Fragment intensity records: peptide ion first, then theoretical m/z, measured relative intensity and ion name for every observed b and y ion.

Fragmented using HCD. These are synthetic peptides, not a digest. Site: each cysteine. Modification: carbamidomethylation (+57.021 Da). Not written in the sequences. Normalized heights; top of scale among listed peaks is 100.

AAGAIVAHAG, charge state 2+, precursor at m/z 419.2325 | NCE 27
143.081	100	b(2)
147.076	3	y(2)
200.103	81	b(3)
271.140	56	b(4)
284.135	61	y(3)
284.166	19	y(6)^2
319.685	3	y(7)^2
348.195	3	y(8)^2
355.172	53	y(4)
383.714	5	y(9)^2
384.224	12	b(5)
454.241	88	y(5)
483.293	2	b(6)
567.325	66	y(6)
638.362	14	y(7)
691.389	2	b(8)
695.383	98	y(8)
766.421	10	y(9)

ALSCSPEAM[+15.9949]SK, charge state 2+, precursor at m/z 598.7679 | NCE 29
147.113	3	y(1)
185.128	60	b(2)
234.145	6	y(2)
272.160	20	b(3)
339.660	7	y(6)^2
381.180	8	y(3)
383.176	4	y(7)^2
432.191	3	b(4)
463.191	12	y(8)^2
506.707	13	y(9)^2
519.223	3	b(5)
563.249	9	y(10)^2
581.260	7	y(5)
678.313	100	y(6)
765.345	89	y(7)
816.356	2	b(8)
925.375	32	y(8)
1012.407	75	y(9)

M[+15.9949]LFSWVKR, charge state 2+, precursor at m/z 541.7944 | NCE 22
175.119	27	y(1)
261.127	53	b(2)
303.214	13	y(2)
402.282	11	y(3)
408.195	39	b(3)
411.735	16	y(6)^2
495.227	5	b(4)
588.362	22	y(4)
675.394	60	y(5)
780.375	7	b(6)
822.462	100	y(6)
935.546	7	y(7)

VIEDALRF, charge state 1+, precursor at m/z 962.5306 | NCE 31
213.160	10	b(2)
322.187	4	y(2)
342.202	3	b(3)
435.271	5	y(3)
457.229	11	b(4)
506.309	100	y(4)
528.266	26	b(5)
621.336	34	y(5)
641.350	5	b(6)
797.452	25	b(7)

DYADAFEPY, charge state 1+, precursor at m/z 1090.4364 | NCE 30
182.081	28	y(1)
279.098	45	b(2)
279.134	100	y(2)
350.135	58	b(3)
465.162	45	b(4)
536.199	56	b(5)
683.267	20	b(6)
812.310	7	b(7)

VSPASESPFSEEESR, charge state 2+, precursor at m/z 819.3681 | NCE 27
187.108	2	b(2)
262.151	3	y(2)
355.198	2	b(4)
391.194	1	y(3)
442.230	1	b(5)
520.236	2	y(4)
571.272	2	b(6)
649.279	1	y(5)
658.304	2	b(7)
726.318	100	y(13)^2
736.311	3	y(6)
769.834	8	y(14)^2
883.379	1	y(7)
980.432	22	y(8)
1067.464	14	y(9)
1196.507	5	y(10)
1283.539	10	y(11)
1354.576	3	y(12)
1451.629	3	y(13)

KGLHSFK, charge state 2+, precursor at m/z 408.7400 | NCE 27
147.113	39	y(1)
186.124	2	b(2)
294.181	12	y(2)
299.208	3	b(3)
316.182	1	y(5)^2
335.687	3	b(6)^2
344.692	5	y(6)^2
436.267	13	b(4)
518.272	16	y(4)
523.299	8	b(5)
631.356	10	y(5)
670.367	28	b(6)
688.378	100	y(6)

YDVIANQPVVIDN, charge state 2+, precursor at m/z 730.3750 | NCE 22
133.061	37	y(1)
248.088	100	y(2)
279.098	8	b(2)
361.172	66	y(3)
378.166	32	b(3)
460.240	27	y(4)
491.250	15	b(4)
559.309	1	y(5)
562.287	11	b(5)
656.361	82	y(6)
676.330	12	b(6)
784.420	16	y(7)
804.389	53	b(7)
898.463	9	y(8)
901.441	2	b(8)
969.500	15	y(9)
1000.510	22	b(9)
1099.578	41	b(10)
1212.662	24	b(11)
1327.689	8	b(12)

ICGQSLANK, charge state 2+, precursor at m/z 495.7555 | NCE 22
147.113	3	y(1)
261.156	6	y(2)
274.122	61	b(2)
331.143	3	b(3)
332.193	7	y(3)
439.213	50	y(8)^2
445.277	3	y(4)
459.202	4	b(4)
532.309	10	y(5)
546.234	2	b(5)
659.318	3	b(6)
660.367	4	y(6)
717.389	100	y(7)
730.355	2	b(7)
844.398	1	b(8)
877.420	34	y(8)

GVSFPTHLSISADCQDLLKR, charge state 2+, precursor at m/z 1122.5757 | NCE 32
157.097	12	b(2)
175.119	46	y(1)
244.129	23	b(3)
529.382	50	y(4)
726.357	23	b(7)
828.430	31	y(14)^2
839.441	62	b(8)
926.473	15	b(9)
927.481	96	y(16)^2
932.498	54	y(7)
1001.015	19	y(17)^2
1039.557	15	b(10)
1044.531	19	y(18)^2
1047.525	15	y(8)
1118.562	19	y(9)
1205.594	62	y(10)
1312.653	15	b(13)
1318.678	31	y(11)
1405.710	100	y(12)
1518.794	46	y(13)
1655.853	19	y(14)
1853.954	27	y(16)